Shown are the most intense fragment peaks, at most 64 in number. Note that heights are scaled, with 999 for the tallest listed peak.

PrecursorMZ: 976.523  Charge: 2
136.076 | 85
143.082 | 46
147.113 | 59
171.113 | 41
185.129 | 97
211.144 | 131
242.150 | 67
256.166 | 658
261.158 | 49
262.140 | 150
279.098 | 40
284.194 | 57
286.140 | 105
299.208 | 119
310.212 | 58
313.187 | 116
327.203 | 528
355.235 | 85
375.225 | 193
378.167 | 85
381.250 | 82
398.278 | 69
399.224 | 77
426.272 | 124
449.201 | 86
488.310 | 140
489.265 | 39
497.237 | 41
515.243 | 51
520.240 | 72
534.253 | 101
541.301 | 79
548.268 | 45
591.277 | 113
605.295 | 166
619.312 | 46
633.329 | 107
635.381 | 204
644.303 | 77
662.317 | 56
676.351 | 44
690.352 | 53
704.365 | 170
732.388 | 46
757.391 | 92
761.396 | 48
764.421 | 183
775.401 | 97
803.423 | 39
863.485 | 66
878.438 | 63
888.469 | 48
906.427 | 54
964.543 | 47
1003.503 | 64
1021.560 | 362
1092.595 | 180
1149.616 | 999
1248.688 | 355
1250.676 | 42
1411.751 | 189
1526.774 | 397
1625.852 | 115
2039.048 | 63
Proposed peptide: AALAVDYVGAGTVEFILDK (prob. 99%)
Mods: none
Chemical formula: C90H142N20O28
Monoisotopic mass: 1951.0302 Da
Backbone bonds with an ion: 17 of 18
Source protein: Uncharacterized protein (SMACR_01282, A0A8S8ZXI4)
Position in protein: 312-330
Measured neutral mass: 1951.031 Da
Assignments:
136.076 | 85 imm Y
143.082 | 46 b2
147.113 | 59 y1
171.113 | 41 int AV
185.129 | 97 int AL
211.144 | 131 unassigned
242.150 | 67 unassigned
256.166 | 658 b3
261.158 | 49 int FI
262.140 | 150 y2
279.098 | 40 int DY
284.194 | 57 unassigned
286.140 | 105 int AVD
299.208 | 119 a4
310.212 | 58 unassigned
313.187 | 116 unassigned
327.203 | 528 b4
355.235 | 85 int ALAV
375.225 | 193 y3
378.167 | 85 int VDY
381.250 | 82 unassigned
398.278 | 69 a5
399.224 | 77 int LAVD
426.272 | 124 b5
449.201 | 86 int AVDY
488.310 | 140 y4
489.265 | 39 unassigned
497.237 | 41 unassigned
515.243 | 51 unassigned
520.240 | 72 unassigned
534.253 | 101 unassigned
541.301 | 79 b6
548.268 | 45 unassigned
591.277 | 113 unassigned
605.295 | 166 unassigned
619.312 | 46 unassigned
633.329 | 107 unassigned
635.381 | 204 y5
644.303 | 77 unassigned
662.317 | 56 unassigned
676.351 | 44 unassigned
690.352 | 53 unassigned
704.365 | 170 b7
732.388 | 46 unassigned
757.391 | 92 unassigned
761.396 | 48 unassigned
764.421 | 183 y6
775.401 | 97 unassigned
803.423 | 39 b8
863.485 | 66 y7
878.438 | 63 unassigned
888.469 | 48 unassigned
906.427 | 54 unassigned
964.543 | 47 y8
1003.503 | 64 unassigned
1021.560 | 362 y9
1092.595 | 180 y10
1149.616 | 999 y11
1248.688 | 355 y12
1250.676 | 42 unassigned
1411.751 | 189 y13
1526.774 | 397 y14
1625.852 | 115 y15
2039.048 | 63 unassigned

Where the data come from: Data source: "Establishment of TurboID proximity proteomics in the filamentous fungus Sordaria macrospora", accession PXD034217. The biological source of the sample is Sordaria macrospora. The sample: material: mycelium; medium: Sordaria Westergaard's medium with 50 nM biotin and 40 mg/L arginine; time: 4 days growth; treatment: biotin boost 10 µM, 30 min; extract: biotin affinity purification (Strep-Tactin). The digesting enzyme was trypsin. Note that the instrument was Q Exactive HF. Fragment m/z values are singly charged equivalents where a charge could be assigned, and as recorded otherwise.